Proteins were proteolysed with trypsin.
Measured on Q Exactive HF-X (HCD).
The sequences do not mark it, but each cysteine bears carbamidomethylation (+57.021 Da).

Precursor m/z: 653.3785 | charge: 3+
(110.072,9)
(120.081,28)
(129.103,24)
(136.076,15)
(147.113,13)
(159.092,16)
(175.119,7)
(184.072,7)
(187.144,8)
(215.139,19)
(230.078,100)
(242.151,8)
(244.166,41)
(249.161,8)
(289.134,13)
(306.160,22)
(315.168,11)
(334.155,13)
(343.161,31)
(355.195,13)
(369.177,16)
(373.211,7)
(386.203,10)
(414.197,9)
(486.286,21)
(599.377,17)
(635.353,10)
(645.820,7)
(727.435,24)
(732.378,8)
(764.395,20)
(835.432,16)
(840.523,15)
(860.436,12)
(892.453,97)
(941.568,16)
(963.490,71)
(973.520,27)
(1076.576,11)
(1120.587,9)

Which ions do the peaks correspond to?
y1 +K 147.113, y2 +P 244.166, y3 +E 373.211, y5 +LI 599.377, y6 +Q 727.435, y7 +L 840.523, y8 +T 941.568, y1-H2O 129.103, y3-H2O 355.195, a2 215.139, imm(F) 120.081

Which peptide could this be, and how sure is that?
ELKKEELFTLQLIEPK
Confidence: 99%
Runners-up: none in contention
Probable second peptide in the scan: WFLQEDVLEK (2+, m/z 653.84): b2 334.155, y6 732.378, y7 860.436, y8 973.520, y9 1120.587